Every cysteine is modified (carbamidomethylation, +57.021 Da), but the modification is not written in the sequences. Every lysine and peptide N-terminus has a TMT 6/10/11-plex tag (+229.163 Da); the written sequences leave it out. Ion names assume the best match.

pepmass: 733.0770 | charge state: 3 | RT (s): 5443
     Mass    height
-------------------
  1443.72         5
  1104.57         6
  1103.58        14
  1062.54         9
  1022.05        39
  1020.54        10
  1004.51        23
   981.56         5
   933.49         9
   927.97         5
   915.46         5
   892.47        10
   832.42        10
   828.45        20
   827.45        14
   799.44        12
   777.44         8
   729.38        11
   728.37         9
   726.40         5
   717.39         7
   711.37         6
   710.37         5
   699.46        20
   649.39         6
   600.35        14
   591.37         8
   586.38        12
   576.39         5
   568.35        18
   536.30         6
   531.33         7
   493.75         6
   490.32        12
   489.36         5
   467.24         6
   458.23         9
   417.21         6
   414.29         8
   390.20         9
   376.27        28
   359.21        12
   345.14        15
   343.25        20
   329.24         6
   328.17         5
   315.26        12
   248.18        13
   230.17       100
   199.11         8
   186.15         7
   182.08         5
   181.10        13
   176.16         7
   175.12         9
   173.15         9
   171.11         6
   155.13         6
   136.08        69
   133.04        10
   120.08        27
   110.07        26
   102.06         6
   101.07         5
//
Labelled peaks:
376.27	y(1)
536.30	y(2)
649.39	y(3)
568.35	y(5)++
799.44	y(9)++
892.47	y(11)++
927.97	y(12)++
343.25	b(1)
414.29	b(2)
600.35	b(4)
1062.54	b(8)
717.39	y(8)-NH3++
315.26	a(1)
102.06	Imm-E
120.08	Imm-F
133.04	Imm-C(cam)
230.17	tag ion
Candidate sequences: {"LAADFAEDKEICK": "99%"}
PTMs: only the fixed ones
Chemical formula: C89[13C]12H164N19[15N]3O29S
Monoisotopic mass: 2196.2069 Da
Precursor mass error: +1.0 ppm
Explained intensity: 36%
Protein's organism: Equus caballus
Precursor neutral mass: 2196.209 Da
Stretches of unproven order: A3-D4, F5-D8, K9-E10

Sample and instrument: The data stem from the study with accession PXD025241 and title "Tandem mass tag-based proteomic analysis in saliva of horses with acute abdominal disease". Organism(s): Equus caballus. Sample conditions: material: saliva; mixed conditions: acute abdominal disease and healthy horses with pooled internal standard. The peptides result from digestion with trypsin. Instrument of acquisition: Q Exactive Plus.